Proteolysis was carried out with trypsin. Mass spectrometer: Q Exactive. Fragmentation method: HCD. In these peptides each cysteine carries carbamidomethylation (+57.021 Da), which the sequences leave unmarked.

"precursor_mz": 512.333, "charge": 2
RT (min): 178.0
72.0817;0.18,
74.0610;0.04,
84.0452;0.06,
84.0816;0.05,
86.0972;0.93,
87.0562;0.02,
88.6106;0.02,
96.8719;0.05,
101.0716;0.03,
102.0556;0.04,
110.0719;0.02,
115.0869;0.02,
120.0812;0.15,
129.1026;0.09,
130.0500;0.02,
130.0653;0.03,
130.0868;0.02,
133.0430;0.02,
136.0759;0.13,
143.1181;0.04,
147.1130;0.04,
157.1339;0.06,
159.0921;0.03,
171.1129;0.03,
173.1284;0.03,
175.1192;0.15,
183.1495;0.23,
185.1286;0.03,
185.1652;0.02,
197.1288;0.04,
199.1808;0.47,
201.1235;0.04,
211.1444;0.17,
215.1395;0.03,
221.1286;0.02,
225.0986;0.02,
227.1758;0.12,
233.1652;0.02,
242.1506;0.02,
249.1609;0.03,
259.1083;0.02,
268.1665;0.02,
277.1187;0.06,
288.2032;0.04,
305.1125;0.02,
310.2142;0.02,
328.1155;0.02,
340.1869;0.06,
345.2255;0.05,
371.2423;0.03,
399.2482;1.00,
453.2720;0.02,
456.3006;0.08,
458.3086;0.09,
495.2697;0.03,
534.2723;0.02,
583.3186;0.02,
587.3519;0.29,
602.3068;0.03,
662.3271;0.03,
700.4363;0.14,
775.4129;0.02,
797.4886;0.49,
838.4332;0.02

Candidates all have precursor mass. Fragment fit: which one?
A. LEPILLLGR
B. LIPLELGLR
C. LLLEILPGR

The answer is LIPLELGLR, option B. b and y ion matches: 5 for A, 9 for B and 4 for C.

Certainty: 99%
Peaks accounted for: 84.0452 (imm. E-H2O); 86.0972 (imm. L/I); 102.0556 (imm. E); 143.1181 (LG-CO internal); 171.1129 (LG internal); 175.1192 (y1); 183.1495 (IP-CO internal); 199.1808 (a2); 211.1444 (IP internal); 227.1758 (b2); 288.2032 (y2); 340.1869 (PLE internal); 345.2255 (y3); 399.2482 (y7++); 453.2720 (IPLE internal); 458.3086 (y4); 587.3519 (y5); 700.4363 (y6); 797.4886 (y7)